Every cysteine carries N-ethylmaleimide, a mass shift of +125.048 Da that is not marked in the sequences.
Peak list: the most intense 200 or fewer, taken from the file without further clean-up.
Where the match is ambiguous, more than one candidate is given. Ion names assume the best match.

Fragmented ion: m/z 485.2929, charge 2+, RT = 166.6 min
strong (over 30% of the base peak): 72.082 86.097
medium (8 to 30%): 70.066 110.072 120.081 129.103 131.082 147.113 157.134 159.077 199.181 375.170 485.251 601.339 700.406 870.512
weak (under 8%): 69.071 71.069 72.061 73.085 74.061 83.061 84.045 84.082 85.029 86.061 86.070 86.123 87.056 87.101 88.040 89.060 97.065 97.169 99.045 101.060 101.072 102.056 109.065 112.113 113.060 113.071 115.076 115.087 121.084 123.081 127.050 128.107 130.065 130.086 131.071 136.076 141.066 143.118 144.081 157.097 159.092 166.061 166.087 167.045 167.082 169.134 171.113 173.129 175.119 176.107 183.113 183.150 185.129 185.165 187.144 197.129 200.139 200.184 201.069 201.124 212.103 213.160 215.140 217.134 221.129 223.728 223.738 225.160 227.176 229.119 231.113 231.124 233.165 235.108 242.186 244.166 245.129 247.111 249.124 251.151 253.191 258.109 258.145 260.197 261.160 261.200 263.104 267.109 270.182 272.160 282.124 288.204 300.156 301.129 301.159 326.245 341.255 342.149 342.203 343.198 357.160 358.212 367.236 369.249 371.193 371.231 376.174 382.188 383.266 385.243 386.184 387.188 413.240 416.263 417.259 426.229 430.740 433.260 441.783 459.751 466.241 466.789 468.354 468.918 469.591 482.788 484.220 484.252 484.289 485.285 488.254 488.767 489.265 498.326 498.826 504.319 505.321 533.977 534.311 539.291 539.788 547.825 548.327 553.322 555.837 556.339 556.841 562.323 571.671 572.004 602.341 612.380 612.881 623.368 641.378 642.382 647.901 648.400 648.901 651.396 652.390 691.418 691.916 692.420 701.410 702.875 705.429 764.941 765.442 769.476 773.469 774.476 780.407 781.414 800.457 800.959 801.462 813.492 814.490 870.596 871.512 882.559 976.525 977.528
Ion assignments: 147.113 [y1 +K] | 375.170 [y2 +C] | 488.254 [y3 +L] | 601.339 [y4 +L] | 700.406 [y5 +V] | 813.492 [y6 +L] | 870.512 [y7 +G] | 157.097 [b2 +VG] | 270.182 [b3 +L] | 369.249 [b4 +V] | 130.086 [y1-17] | 357.160 [y2-18] | 129.103 [a2] | 242.186 [a3] | 341.255 [a4] | 143.118 [int GL-28] | 171.113 [int GL] | 185.165 [int LV-28] | 199.181 [int LL-28] | 213.160 [int LV] | 227.176 [int LL] | 326.245 [int LVL] | 342.149 [int LC] | 383.266 [int GLVL] | 72.082 [immonium V] | 84.082 [immonium K-17] | 86.097 [immonium L/I] | 73.085 [immonium V isotope] | 87.101 [immonium L/I isotope] | 200.184 [int LL-28 isotope] | 376.174 [y2 isotope] | 602.341 [y4 isotope] | 701.410 [y5 isotope] | 814.490 [y6 isotope] | 871.512 [y7 isotope]
Assignment: VGLVLLCK (very high)
Mods: only the fixed ones
Error: -1.7 ppm
Matched intensity: 45%
Protein: Dystrophin, isoforms A/C/F/G/H (Dys, Q9VDW6)
Protein positions: 2991-2998

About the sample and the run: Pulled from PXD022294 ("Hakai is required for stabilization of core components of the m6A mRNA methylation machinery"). The sample was sourced from Drosophila melanogaster. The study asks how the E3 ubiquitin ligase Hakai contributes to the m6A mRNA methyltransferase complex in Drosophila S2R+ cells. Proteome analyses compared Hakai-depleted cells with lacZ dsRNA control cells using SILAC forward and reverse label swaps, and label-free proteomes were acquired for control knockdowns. Conditions of this sample: strain: S2R+; material: cells; genotype: control knockdown (lacZ dsRNA). Protease: trypsin. Spectra were recorded on Q Exactive Plus using HCD fragmentation.